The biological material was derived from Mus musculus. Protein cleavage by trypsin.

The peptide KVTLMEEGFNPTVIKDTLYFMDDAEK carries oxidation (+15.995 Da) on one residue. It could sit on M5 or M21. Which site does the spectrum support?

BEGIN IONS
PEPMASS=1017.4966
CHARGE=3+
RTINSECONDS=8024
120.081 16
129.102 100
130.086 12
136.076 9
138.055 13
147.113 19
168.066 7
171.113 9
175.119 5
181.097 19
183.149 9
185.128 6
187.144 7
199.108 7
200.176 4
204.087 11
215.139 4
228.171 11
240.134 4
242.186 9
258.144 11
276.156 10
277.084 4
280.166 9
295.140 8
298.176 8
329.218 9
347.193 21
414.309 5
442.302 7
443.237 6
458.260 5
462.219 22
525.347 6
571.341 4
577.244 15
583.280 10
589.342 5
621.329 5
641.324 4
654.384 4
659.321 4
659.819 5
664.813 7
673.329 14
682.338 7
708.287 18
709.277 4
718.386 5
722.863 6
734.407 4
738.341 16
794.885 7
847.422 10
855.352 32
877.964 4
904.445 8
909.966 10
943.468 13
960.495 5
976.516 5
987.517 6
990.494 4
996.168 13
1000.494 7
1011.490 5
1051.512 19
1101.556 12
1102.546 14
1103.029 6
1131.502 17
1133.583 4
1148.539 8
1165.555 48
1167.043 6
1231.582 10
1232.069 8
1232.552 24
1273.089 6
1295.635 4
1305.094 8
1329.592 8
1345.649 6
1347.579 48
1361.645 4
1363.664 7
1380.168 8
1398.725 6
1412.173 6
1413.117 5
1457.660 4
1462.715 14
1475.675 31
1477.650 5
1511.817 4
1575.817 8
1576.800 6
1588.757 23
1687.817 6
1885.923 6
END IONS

y7 at 855.352, b10 at 1165.555 and y11 at 1347.579: consistent with M5, not with M21. Modification site M5, peptide KVTLM[Oxidation]EEGFNPTVIKDTLYFMDDAEK.

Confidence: secure
Fragment matches:
  120.081 immonium F
  129.102 y1-H2O
  130.086 y1-NH3
  136.076 immonium Y
  147.113 y1
  171.113 int PT-CO
  181.097 int PT-H2O
  187.144 int TL-CO
  199.108 int PT
  200.176 a2
  215.139 int TL
  228.171 b2
  242.186 int IK
  258.144 y2-H2O
  276.156 y2
  277.084 int M[Oxidation]E
  280.166 int PTV-H2O
  298.176 int PTV
  329.218 b3
  347.193 y3
  414.309 a4
  442.302 b4
  458.260 int IKDT
  462.219 y4
  577.244 y5
  583.280 b10++
  589.342 b5
  654.384 b6-CH4SO
  673.329 b12-H2O++
  682.338 b12++
  708.287 y6
  718.386 b6
  722.863 b13-H2O++
  738.341 y12++
  794.885 y13++
  847.422 b7
  855.352 y7
  904.445 b8
  909.966 b16++
  943.468 y16++
  960.495 b17++
  987.517 b9-CH4SO
  996.168 precursor-CH4SO+++
  1000.494 y17++
  1011.490 precursor-H2O+++
  1051.512 b9
  1101.556 b10-CH4SO
  1102.546 y19++
  1131.502 y9
  1148.539 b10-NH3
  1165.555 b10
  1167.043 y20++
  1231.582 y21++
  1232.552 y10
  1273.089 y22-CH4SO++
  1305.094 y22++
  1345.649 b12-H2O
  1347.579 y11
  1361.645 y23++
  1363.664 b12
  1380.168 y24-CH4SO++
  1398.725 b13-CH4SO
  1412.173 y24++
  1457.660 y12-H2O
  1462.715 b13
  1475.675 y12
  1511.817 b14-CH4SO
  1575.817 b14
  1588.757 y13
  1687.817 y14
  1885.923 y16